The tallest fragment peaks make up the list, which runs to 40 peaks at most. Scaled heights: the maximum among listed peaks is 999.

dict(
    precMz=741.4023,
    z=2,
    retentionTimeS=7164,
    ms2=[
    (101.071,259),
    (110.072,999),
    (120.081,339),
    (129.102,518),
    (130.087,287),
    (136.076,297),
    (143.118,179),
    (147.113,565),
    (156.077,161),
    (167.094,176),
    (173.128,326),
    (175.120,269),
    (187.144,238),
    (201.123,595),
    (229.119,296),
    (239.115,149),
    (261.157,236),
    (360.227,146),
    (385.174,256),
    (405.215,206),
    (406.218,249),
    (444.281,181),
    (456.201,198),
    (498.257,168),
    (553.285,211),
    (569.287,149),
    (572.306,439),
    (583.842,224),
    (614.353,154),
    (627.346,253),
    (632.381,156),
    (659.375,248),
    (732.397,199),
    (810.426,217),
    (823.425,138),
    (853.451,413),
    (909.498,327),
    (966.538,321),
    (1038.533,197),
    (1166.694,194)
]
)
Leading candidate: DLSSIIH(+57.02)TNPSLK (confidence 0.90)
PTMs: carbamidomethylation on H7
Formula: C64H108N18O22
Theoretical neutral mass: 1480.7886 Da
Mass error: +1.0 ppm
Bonds covered: 7 of 12
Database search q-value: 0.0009
Measured neutral mass: 1480.790 Da
Residues whose order the peaks leave open: D1-L2, S4-I5, T8-N9, P10-L12
Marked peaks:
- 110.072: H immonium
- 129.102: y1-H2O
- 130.087: y1-NH3
- 147.113: y1
- 201.123: a2
- 229.119: b2
- 385.174: b4-H2O
- 444.281: y4
- 498.257: b5-H2O
- 583.842: y10++
- 627.346: y11++
- 659.375: y6
- 732.397: p-H2O++
- 823.425: b7
- 853.451: y7
- 966.538: y8
- 1038.533: b9

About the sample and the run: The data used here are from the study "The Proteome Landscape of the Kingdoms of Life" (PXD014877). The proteins underwent trypsin digestion. Fragment spectra were generated by HCD and measured on Q Exactive.